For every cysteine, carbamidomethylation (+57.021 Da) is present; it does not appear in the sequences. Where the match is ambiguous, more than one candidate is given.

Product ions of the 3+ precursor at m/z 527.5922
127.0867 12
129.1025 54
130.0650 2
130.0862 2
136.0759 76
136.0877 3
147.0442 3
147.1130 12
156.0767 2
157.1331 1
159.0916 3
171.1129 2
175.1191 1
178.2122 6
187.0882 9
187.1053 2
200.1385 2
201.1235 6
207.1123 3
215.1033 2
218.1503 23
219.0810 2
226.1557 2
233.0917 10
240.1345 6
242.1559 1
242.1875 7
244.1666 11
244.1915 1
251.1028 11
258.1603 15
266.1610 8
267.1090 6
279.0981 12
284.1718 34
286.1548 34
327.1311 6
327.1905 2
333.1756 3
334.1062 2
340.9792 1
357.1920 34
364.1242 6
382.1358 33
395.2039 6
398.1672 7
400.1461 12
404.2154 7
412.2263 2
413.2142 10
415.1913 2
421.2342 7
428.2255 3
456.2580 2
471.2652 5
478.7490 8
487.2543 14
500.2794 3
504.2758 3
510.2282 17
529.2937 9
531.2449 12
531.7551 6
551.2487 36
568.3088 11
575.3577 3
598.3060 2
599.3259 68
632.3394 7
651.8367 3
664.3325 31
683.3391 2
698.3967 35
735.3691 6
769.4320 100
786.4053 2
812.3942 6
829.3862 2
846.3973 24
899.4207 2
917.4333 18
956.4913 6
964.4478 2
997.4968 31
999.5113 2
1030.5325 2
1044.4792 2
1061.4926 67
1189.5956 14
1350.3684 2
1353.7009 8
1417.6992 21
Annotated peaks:
147.1130,y1
218.1503,y2
333.1756,y3
404.2154,y4
551.2487,y5
664.3325,y6
735.3691,y7
964.4478,y9
1061.4926,y10
531.2449,y10++
1189.5956,y11
651.8367,y12++
1417.6992,y13
279.0981,b2
846.3973,b7
917.4333,b8
1030.5325,b9
129.1025,y1-H2O
130.0862,y1-NH3
200.1385,y2-H2O
201.1235,y2-NH3
487.2543,y5-CH4SO
997.4968,y10-CH4SO
1044.4792,y10-NH3
1353.7009,y13-CH4SO
599.3259,b5-H2O
415.1913,b7-NH3++
899.4207,b8-H2O
251.1028,a2
219.0810,int M[Oxidation]A
226.1557,int KP
242.1875,int LK
327.1311,int PND
334.1062,int M[Oxidation]AD
398.1672,int PNDA
136.0759,imm(Y)
Putative peptide: YDLKPNDAIM[Oxidation]ADAK
Assignment confidence: firm, 99%
Mods: oxidation on M10 | Molecular formula: C68H109N17O24S | Observed mass: 1579.755 Da | Stretches of unproven order: N6-D7

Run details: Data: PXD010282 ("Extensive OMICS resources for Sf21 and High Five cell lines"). Species in the dataset: Spodoptera frugiperda and Trichoplusia ni. Sample conditions: strain: High Five; material: cells; extract: tryptic peptides, high pH reversed-phase prefractionated; method: MaxQuant Andromeda peak list, HCD FTMS. Digestion enzyme: trypsin. Fragment peaks have been charge-reduced to 1+ wherever their charge could be determined.